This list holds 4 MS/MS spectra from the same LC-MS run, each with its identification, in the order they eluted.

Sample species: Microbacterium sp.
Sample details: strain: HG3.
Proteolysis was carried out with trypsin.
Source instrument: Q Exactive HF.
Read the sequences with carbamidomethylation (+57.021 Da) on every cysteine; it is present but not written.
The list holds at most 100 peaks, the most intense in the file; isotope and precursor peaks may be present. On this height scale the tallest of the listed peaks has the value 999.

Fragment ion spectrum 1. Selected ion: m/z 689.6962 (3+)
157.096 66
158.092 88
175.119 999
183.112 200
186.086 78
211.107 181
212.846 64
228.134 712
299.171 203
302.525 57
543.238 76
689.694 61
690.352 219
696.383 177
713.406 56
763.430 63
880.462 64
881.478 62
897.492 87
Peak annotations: y1+ +R = 175.119; y6+ = 713.406; y8+ +PS = 897.492; b2+ +IN = 228.134; b3+ +A = 299.171; b5+ +ED = 543.238; y1-NH3+ = 158.092; y6-NH3+ = 696.383; y8-NH3+ = 880.462; b2-NH3+ = 211.107; p+++ = 689.694; NA internal = 186.086
Top candidate: INAEDPGRGFLPSPGRVER - 90%
Formula: C89H143N29O28
Monoisotopic mass: 2066.0657 Da
Mass error: +0.5 ppm
Explained intensity: 79%
Backbone bonds with an ion: 6 of 18
Stretches of unproven order: I1-N2, E4-D5, P6-L11, P12-S13, P14-E18

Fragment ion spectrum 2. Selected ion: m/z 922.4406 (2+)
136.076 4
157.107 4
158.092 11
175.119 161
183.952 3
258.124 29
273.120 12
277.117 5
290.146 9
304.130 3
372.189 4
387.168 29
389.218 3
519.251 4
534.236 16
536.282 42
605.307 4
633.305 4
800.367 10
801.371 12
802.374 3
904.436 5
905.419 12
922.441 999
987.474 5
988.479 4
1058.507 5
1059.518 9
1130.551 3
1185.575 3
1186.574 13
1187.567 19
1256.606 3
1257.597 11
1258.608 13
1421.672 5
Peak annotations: y1+ +R = 175.119; y9+ = 1059.518; y10+ +A = 1130.551; y11+ +G = 1187.567; y12+ +A = 1258.608; y13+ +Y = 1421.672; y1-H2O+ = 157.107; y1-NH3+ = 158.092; b3-H2O+ = 304.130; EF internal = 277.117; Imm-Y = 136.076
Top candidate: SSFTYAGAATVAEFHER - 90%
Formula: C82H118N22O27
Monoisotopic mass: 1842.8537 Da
Mass error: +7.0 ppm
Explained intensity: 16%
Backbone bonds with an ion: 6 of 16
Protein match: GMP reductase (guaB1, A0A4Y3QH09)
Stretches of unproven order: S1-T4, A9-E16

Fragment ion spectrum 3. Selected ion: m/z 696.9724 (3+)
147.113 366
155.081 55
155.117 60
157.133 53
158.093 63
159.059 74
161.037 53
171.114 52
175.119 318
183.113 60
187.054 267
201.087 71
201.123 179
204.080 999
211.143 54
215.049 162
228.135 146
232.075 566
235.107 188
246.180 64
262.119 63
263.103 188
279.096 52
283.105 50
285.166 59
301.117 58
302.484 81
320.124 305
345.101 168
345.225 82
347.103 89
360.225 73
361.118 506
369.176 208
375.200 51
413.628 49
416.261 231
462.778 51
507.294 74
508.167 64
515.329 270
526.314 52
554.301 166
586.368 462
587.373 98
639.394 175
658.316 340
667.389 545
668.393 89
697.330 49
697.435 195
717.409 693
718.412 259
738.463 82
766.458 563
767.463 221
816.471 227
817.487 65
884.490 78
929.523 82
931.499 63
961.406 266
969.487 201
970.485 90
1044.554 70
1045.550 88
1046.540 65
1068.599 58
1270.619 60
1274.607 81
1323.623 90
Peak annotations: y1+ +K = 147.113; y2+ +V = 246.180; y3+ +N = 360.225; y4+ +F = 507.294; y8+ = 969.487; b2+ +CA = 232.075; b3+ +E = 361.118; a2+ = 204.080; CGE internal = 347.103; LFN internal = 375.200; y8+ iso1 = 970.485
Top candidate: CAELCGEYHSMMLFNVK - 90%
Formula: C89H137N23O27S4
Monoisotopic mass: 2087.8937 Da
Mass error: +0.8 ppm
Explained intensity: 25%
Backbone bonds with an ion: 7 of 16
Stretches of unproven order: C1-A2, L4-H9, S10-L13

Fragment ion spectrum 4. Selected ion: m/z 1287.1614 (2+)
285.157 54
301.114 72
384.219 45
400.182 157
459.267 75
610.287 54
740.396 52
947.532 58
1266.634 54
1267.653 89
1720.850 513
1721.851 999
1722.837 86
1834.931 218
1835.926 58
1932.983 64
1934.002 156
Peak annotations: y4+ = 459.267; y8+ = 947.532; y11+ +GFD = 1266.634; y15+ = 1720.850; y17+ +VI = 1932.983; b7+ = 740.396; GQV internal = 285.157; QDG internal = 301.114; DGQV internal = 400.182; y15+ iso1 = 1721.851
Top candidate: IQDGQVVIPELDGFDELFVGINR - 90%
Formula: C116H181N29O37
Monoisotopic mass: 2572.3173 Da
Mass error: -3.5 ppm
Explained intensity: 75%
Backbone bonds with an ion: 6 of 22
Stretches of unproven order: I1-V6, P9-D12, G13-D15, E16-V19, G20-R23